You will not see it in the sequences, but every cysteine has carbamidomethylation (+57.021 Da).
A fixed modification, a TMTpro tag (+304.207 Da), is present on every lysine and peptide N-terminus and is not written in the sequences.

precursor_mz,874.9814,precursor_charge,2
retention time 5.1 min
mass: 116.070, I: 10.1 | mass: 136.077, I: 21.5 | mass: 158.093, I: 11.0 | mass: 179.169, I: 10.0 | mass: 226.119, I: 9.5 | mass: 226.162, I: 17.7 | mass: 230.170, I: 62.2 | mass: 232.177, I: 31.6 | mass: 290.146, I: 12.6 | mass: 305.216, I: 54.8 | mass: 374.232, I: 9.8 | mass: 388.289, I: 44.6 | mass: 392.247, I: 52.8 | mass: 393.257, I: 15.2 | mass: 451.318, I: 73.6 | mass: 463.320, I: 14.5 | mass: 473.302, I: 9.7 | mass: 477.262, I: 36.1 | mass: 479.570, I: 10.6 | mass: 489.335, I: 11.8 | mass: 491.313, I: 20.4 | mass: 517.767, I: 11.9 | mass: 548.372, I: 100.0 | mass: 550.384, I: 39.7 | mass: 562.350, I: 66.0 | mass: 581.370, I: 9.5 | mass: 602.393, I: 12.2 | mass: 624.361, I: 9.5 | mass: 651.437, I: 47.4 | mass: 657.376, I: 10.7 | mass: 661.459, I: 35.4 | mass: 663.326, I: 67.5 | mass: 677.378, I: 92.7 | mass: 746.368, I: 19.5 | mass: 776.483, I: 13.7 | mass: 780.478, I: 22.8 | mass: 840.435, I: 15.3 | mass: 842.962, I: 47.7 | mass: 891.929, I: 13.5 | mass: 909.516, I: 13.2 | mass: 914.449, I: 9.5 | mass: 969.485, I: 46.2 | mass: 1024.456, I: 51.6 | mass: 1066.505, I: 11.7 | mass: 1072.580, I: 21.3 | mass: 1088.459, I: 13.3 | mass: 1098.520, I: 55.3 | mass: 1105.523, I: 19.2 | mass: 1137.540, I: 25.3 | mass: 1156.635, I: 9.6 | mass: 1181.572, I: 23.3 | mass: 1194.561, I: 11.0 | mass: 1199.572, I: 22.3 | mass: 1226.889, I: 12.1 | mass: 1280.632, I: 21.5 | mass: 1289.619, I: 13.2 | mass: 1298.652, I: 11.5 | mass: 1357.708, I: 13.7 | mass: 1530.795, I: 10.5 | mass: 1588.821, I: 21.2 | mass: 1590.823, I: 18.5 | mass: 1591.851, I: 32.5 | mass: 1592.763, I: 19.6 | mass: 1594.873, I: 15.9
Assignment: SVADYEETVK, 0.99
Chemical formula: C65[13C]14H127N13[15N]4O26; Explained intensity: 45%; Cleavages seen: 9 of 9; Protein match: Alpha-aminoadipic semialdehyde dehydrogenase (ALDH7A1, P49419); Location: 84-93; Neutral mass: 1747.948 Da; Peptide ends: one end was not made by the enzyme; Order not shown by the fragments: none
Ion assignments:
| m/z | ion |
|---|---|
| 136.08 | immonium Y |
| 305.22 | tag ion |
| 392.25 | b1 |
| 451.32 | y1 |
| 463.32 | a2 |
| 473.30 | b2-H2O |
| 491.31 | b2 |
| 550.38 | y2 |
| 562.35 | b3 |
| 651.44 | y3 |
| 677.38 | b4 |
| 780.48 | y4 |
| 840.44 | b5 |
| 909.52 | y5 |
| 969.49 | b6 |
| 1072.58 | y6 |
| 1098.52 | b7 |
| 1181.57 | b8-H2O |
| 1199.57 | b8 |
| 1280.63 | b9-H2O |
| 1298.65 | b9 |
| 1357.71 | y9 |

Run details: organism=Homo sapiens. Sample details: run type: fraction series; material: spinal cord tissue; extract: high-pH reversed-phase peptide fraction; fraction: 54. enzyme=trypsin. These are HCD spectra acquired on Orbitrap Astral.